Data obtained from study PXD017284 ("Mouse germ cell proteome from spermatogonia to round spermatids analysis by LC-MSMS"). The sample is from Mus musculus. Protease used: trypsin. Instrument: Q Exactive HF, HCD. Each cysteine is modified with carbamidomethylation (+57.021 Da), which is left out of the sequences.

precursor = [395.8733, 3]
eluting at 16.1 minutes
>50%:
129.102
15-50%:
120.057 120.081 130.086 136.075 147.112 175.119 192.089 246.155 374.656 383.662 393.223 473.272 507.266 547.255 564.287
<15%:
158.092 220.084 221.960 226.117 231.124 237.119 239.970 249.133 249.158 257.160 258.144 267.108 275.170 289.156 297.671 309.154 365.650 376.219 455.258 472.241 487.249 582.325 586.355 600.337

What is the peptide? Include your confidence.
KHEQVGNFAR - 99%

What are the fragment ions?
175.119 → y1 +R
246.155 → y2 +A
393.223 → y3 +F
507.266 → y4 +N
564.287 → y5 +G
158.092 → y1-NH3
249.133 → b2-NH3
120.081 → imm F
Likely interfering peptide: IKDDKLPTQK (3+), giving y1 147.112, y2 275.170, y3 376.219, b4 472.241, y4 473.272, y5 586.355, b5 600.337